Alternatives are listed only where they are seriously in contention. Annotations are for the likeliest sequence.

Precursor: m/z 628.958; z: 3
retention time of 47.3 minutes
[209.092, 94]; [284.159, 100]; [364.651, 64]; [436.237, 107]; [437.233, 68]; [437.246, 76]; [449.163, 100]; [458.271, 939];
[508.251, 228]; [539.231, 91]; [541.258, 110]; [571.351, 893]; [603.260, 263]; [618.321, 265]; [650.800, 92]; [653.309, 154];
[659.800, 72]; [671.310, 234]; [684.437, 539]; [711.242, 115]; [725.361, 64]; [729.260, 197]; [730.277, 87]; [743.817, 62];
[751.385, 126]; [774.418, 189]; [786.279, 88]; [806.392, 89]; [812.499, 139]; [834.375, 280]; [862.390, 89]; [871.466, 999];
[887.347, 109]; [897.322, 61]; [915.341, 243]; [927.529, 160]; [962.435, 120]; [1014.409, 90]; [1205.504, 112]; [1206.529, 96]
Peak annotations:
618.321  y5
774.418  y7 +GV
871.466  y8 +P
436.237  y8(2+)
729.260  b6
915.341  b7 +W
1014.409  b8 +V
711.242  b6-18
897.322  b7-18
449.163  b7-18(2+)
887.347  a7
First choice: C[Carbamidomethyl]HTDNTWVPGVPTC[Carbamidomethyl]IK
Probability: 90%
Close rivals: none found
PTMs: carbamidomethylation on C1 and carbamidomethylation on C14; Matched intensity: 31%; Backbone bonds with an ion: 5 of 15; From protein: Complement receptor type 2 (CR2, P20023); Position in protein: 830-845; Order not fixed by the main ion series: C1-T6, G10-V11, P12-K16

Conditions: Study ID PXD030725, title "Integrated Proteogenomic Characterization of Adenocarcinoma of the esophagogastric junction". Sample from Homo sapiens. Sample details: material: esophagogastric junction tissue. Enzymatic digestion was performed using trypsin. Measured on autoflex.